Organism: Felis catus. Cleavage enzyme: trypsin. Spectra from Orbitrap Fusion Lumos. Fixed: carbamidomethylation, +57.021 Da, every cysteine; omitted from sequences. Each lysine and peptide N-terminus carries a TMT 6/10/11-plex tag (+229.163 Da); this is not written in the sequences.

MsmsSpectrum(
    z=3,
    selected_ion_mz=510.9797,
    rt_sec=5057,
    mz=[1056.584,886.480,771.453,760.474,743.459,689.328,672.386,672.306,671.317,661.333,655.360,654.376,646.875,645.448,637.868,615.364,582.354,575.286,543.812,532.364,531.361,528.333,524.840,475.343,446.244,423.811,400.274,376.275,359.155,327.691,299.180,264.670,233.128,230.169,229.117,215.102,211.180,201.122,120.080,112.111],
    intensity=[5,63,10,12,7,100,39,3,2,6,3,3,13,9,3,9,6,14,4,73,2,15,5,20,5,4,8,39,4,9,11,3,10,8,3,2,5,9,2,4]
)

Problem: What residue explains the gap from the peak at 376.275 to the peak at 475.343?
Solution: Gap: 99.068 | Match: valine (V) | Residue mass: 99.068

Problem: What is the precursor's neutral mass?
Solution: First m/z − 1.00728, then × 3: 1529.917 Da.

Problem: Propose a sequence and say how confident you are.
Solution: GLQSGVDIGVK [secure, 99%]

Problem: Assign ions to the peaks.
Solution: [(532.364, "y3"), (886.480, "b7"), (672.386, "b5"), (376.275, "y1"), (475.343, "y2"), (528.333, "b3"), (760.474, "y5"), (771.453, "b6"), (645.448, "y4"), (615.364, "b4"), (201.122, "int(DI-CO)"), (400.274, "b2"), (230.169, "whole tag"), (743.459, "a6"), (1056.584, "b9"), (359.155, "int(SGVD)"), (654.376, "b5-H2O"), (655.360, "b5-NH3"), (229.117, "int(DI)"), (215.102, "int(VD)")]